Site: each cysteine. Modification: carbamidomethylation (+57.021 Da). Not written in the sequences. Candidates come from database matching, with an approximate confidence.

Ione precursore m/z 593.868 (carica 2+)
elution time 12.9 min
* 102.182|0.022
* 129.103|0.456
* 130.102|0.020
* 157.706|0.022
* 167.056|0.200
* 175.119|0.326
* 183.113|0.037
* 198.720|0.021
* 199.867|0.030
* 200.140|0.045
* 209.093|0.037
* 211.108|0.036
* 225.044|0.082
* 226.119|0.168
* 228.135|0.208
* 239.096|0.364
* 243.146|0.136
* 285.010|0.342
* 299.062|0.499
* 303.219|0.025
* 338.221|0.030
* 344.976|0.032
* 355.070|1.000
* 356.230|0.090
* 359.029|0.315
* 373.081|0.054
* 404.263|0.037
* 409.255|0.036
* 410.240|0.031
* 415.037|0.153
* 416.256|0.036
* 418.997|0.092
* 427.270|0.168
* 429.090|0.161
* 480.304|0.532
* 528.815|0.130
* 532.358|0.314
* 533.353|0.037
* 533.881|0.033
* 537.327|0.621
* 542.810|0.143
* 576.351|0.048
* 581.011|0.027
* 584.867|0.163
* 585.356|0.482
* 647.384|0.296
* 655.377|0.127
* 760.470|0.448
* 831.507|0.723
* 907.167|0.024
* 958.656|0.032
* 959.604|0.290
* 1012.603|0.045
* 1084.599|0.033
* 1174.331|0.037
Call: INKALDKTKR
Match confidence: very strong, 99%
Mods: none
Chemical formula: C51H95N17O15
Theoretical neutral mass: 1185.7194 Da
Explained intensity: 54%
Cleavages seen: 9 of 9
Source protein: Myosin-9 (MYH9, P35579)
Location: 433-442
Peak annotations:
ion	m/z
y(1)	175.119
a(2)	200.140
b(2)-NH3	211.108
b(2)	228.135
internal-NK	243.146
y(2)	303.219
b(3)-H2O	338.221
b(3)	356.230
y(3)	404.263
b(4)-H2O	409.255
b(4)-NH3	410.240
y(7)++	416.256
b(4)	427.270
y(8)++	480.304
y(9)-NH3++	528.815
y(4)	532.358
y(9)++	537.327
precursor-H2O++	584.867
precursor-NH3++	585.356
y(5)	647.384
b(6)	655.377
y(6)	760.470
y(7)	831.507
y(8)	959.604

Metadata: Material from Homo sapiens was analysed. The sample: strain: HUVEC; material: endothelial cell lysate immunoprecipitate; treatment: VEGF; time: 60 min; extract: control IP (mouse IgG); method: nanoLC-MS/MS Q Exactive, label-free DDA. The digestion used trypsin. Precursor fragmentation: HCD.